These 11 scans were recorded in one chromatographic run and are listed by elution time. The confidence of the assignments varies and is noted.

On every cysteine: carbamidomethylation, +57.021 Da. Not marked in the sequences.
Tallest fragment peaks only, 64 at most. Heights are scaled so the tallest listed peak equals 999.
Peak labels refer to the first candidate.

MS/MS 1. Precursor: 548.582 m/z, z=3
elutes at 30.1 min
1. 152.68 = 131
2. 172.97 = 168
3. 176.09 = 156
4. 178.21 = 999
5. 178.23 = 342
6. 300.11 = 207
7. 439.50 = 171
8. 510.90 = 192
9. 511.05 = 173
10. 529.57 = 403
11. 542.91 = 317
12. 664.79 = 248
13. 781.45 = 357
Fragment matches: no ion series assigned
Leading candidate: unassigned

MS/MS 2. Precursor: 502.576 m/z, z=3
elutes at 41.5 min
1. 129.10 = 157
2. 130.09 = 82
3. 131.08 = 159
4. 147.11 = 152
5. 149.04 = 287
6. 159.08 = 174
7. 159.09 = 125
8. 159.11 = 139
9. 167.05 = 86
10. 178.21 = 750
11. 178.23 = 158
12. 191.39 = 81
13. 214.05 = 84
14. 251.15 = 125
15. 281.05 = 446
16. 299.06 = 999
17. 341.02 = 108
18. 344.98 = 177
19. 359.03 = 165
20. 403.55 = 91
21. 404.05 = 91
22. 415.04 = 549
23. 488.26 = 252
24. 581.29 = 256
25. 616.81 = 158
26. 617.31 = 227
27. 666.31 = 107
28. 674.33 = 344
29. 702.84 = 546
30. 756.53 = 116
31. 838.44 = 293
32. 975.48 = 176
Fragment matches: no ion series assigned
Leading candidate: unidentified

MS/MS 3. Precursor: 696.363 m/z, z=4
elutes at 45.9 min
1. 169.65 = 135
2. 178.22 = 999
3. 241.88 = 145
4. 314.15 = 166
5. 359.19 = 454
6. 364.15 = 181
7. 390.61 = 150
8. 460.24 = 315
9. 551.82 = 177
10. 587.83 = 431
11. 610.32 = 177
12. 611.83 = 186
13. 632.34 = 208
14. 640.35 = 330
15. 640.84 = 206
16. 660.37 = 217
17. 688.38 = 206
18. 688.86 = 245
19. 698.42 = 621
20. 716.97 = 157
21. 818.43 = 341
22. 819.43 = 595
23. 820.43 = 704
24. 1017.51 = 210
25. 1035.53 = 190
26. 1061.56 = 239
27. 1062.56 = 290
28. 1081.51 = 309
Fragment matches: no ion series assigned
Leading candidate: unidentified

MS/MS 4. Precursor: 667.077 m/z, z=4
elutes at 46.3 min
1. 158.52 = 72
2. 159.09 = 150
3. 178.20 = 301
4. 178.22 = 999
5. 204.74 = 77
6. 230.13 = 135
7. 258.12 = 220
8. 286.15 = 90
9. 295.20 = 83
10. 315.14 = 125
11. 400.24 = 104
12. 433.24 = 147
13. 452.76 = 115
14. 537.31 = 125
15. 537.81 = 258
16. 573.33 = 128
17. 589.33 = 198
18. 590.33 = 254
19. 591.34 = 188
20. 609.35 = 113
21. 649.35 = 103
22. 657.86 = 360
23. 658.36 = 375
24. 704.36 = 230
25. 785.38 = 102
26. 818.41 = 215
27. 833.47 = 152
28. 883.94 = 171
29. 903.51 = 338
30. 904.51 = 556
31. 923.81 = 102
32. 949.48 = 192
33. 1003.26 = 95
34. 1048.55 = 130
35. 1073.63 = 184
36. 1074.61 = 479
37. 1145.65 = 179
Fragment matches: no ion series assigned
Leading candidate: no peptide assigned

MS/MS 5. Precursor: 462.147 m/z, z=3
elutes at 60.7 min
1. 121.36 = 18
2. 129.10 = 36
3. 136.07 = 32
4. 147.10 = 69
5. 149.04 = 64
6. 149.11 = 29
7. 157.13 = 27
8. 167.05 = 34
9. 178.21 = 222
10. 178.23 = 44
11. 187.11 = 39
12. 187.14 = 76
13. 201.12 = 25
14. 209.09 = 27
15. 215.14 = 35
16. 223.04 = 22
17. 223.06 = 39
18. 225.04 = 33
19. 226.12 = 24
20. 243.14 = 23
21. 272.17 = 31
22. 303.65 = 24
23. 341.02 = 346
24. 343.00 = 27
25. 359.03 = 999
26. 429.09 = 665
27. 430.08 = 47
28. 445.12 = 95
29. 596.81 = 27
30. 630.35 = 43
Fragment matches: no ion series assigned
Leading candidate: unknown

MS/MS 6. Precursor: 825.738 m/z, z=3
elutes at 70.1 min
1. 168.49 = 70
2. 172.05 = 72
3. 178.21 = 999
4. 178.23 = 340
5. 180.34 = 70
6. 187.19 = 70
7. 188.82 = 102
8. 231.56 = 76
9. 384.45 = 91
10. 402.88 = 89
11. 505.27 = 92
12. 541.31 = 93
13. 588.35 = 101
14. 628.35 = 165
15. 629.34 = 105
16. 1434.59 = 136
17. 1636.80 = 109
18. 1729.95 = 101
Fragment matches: no ion series assigned
Leading candidate: not identified

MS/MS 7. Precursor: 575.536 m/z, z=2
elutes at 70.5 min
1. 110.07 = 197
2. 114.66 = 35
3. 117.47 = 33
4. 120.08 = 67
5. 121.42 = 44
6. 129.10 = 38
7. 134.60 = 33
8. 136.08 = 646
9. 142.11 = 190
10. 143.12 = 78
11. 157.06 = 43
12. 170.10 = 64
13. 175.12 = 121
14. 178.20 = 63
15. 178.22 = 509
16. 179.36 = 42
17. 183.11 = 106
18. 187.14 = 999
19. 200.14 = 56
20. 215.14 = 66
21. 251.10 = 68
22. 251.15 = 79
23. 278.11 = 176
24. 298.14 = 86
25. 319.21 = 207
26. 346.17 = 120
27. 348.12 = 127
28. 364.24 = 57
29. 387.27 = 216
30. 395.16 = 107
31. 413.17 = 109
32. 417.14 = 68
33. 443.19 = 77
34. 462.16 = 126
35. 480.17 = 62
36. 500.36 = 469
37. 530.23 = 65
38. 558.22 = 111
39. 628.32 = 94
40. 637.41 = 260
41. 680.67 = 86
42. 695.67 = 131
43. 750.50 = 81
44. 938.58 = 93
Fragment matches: no ion series assigned
Leading candidate: no peptide assigned

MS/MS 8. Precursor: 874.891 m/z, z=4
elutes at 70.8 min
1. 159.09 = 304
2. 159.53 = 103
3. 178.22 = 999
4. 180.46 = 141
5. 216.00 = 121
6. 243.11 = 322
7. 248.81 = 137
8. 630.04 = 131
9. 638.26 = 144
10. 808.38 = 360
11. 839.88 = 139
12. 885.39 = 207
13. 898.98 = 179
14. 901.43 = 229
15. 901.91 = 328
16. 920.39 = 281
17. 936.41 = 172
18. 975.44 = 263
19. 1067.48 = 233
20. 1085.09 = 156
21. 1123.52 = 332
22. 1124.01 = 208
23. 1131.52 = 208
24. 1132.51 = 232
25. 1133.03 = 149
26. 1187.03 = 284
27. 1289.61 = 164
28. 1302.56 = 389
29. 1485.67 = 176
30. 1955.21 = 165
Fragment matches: no ion series assigned
Leading candidate: no reliable match

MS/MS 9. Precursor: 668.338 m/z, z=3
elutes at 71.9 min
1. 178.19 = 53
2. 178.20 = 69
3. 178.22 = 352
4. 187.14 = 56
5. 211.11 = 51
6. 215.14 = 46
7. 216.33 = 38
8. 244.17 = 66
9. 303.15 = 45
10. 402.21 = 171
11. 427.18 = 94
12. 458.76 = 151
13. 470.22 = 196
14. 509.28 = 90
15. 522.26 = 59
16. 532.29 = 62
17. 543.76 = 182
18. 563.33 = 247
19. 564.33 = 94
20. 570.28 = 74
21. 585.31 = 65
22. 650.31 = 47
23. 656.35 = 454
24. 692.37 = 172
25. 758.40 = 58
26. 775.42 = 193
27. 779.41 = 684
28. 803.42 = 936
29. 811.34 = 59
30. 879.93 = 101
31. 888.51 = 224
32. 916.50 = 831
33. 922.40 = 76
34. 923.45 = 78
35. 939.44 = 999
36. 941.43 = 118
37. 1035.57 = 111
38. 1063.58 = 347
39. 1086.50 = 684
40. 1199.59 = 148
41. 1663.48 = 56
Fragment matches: y2 244.17, y4 563.33, y5 692.37, y6 779.41, y7 939.44, y7^2 470.22, y8 1086.50, y8^2 543.76, y9 1199.59, b5 509.28, b6 656.35, b7 803.42, b7^2 402.21, b8 916.50, b8^2 458.76, b9 1063.58, b9^2 532.29, b14^2 879.93, a7 775.42, a8 888.51, a9 1035.57
Leading candidate: RPPSAFFLFCSEYRPK via the M+1 peak
Est. probability: 90%
Share of listed intensity explained: 82%
Cleavages seen: 9 of 15

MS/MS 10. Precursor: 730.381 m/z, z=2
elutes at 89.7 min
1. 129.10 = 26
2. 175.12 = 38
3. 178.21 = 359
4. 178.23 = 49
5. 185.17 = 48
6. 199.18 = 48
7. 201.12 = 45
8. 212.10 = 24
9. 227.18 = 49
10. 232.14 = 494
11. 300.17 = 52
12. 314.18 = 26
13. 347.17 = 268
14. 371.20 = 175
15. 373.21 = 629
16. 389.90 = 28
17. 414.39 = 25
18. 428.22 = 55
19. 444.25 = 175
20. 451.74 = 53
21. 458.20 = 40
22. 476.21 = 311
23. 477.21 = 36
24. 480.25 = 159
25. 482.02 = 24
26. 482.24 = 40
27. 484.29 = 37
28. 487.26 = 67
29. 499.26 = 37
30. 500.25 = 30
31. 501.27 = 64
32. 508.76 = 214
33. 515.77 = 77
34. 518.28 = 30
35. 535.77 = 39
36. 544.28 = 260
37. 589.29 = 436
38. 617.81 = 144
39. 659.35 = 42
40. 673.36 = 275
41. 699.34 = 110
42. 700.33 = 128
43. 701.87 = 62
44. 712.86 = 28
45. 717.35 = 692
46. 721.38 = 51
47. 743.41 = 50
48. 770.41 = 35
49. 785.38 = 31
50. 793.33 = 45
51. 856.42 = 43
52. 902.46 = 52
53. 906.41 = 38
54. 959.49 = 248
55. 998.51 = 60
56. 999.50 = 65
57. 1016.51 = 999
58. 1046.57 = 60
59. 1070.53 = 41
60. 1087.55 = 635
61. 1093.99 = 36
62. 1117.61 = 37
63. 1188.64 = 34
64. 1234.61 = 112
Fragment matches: no ion series assigned
Leading candidate: unassigned

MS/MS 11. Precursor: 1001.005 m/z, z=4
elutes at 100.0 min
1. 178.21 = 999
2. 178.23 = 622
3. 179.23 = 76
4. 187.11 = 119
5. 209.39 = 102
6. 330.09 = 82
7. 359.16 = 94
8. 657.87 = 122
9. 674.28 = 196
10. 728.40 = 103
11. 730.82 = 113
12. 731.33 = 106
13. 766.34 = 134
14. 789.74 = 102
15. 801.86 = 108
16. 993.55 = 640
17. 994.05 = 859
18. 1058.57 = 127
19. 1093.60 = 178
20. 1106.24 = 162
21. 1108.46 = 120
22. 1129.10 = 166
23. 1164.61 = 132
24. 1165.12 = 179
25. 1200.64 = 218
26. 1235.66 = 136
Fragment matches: no ion series assigned
Leading candidate: not identified

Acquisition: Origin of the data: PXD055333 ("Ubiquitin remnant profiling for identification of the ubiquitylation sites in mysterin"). The sample was prepared from Homo sapiens. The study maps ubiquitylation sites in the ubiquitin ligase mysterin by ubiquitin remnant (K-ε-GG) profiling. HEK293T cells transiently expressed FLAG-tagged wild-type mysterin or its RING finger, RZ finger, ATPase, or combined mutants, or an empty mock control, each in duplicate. Conditions of this sample: strain: HEK293T; material: cells; genotype: mysterin RING finger mutant (H4014N) overexpression; extract: K-ε-GG ubiquitin remnant peptide enrichment. The digestion used trypsin. Recorded with HCD fragmentation (instrument: Orbitrap Fusion Lumos).